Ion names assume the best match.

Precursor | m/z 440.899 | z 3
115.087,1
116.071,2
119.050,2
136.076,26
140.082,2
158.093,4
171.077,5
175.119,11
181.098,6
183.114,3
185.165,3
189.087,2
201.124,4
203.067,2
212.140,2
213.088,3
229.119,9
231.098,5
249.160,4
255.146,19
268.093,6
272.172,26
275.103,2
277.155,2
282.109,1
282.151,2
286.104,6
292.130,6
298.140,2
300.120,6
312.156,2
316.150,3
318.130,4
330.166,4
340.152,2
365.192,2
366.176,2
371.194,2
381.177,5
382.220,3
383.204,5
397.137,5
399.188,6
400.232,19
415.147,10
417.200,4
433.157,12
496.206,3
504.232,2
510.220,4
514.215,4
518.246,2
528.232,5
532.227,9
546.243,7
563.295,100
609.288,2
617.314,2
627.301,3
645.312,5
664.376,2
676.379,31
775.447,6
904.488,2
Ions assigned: y1 = 175.119 | y2 = 272.172 | y3 = 400.232 | y4 = 563.295 | y4^2 = 282.151 | y5 = 676.379 | y6 = 775.447 | y7 = 904.488 | b2 = 229.119 | b3 = 316.150 | b4 = 417.200 | b5 = 546.243 | b6 = 645.312 | y1-NH3 = 158.093 | y2-NH3 = 255.146 | y3-H2O = 382.220 | y3-NH3 = 383.204 | b3-H2O = 298.140 | b4-H2O = 399.188 | b5-H2O = 528.232 | b6-H2O = 627.301 | a2 = 201.124 | a5 = 518.246 | a6 = 617.314 | int ST-H2O = 171.077 | int ST = 189.087 | int DS = 203.067 | int TE-H2O = 213.088 | int TE = 231.098 | int IY-CO = 249.160 | int IY = 277.155 | int YQ = 292.130 | int STE-H2O = 300.120 | int TEV-H2O = 312.156 | int STE = 318.130 | int TEV = 330.166 | int DSTE = 433.157 | immonium Y = 136.076
Proposed peptide: IDSTEVIYQPR
Confidence in the match: 99%
Monoisotopic mass: 1319.6721 Da; Matched intensity: 80%; Bonds covered: 9 of 10

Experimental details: Taxonomy: Homo sapiens. Proteolytic enzyme: trypsin. Fragmentation: HCD.